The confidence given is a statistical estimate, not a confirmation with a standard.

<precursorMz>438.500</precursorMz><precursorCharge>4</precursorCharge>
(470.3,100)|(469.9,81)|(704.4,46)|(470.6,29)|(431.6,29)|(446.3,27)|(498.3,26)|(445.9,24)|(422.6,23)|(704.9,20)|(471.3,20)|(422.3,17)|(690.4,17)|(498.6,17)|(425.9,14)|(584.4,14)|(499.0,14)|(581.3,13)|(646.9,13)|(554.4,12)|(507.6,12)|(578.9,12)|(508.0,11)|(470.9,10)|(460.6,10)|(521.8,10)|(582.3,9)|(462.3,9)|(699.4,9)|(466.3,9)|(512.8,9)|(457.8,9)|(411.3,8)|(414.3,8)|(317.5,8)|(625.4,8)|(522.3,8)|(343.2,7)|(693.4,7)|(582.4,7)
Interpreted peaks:
  469.9 b12^3
  704.4 b12^2
  584.4 b5 or y10^2
  646.9 b11^2
  521.8 b9^2
  699.4 b6
  457.8 b8^2
  414.3 b7^2
  343.2 b3
Candidates:
  RDAKLDKSQIHDIVL 0.99
Modified residues: none
Elemental formula: C76H131N23O24
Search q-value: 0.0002
Neutral mass: 1749.971 Da

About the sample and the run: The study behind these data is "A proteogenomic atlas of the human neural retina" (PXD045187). This one is from Homo sapiens. Conditions of this sample: material: neural retina; clinical group: healthy (no visual impairment). The peptides come from proteins digested with chymotrypsin. Mass spectrometer: timsTOF Pro 2. Low-resolution MS/MS; allow 0.5 m/z on fragment masses.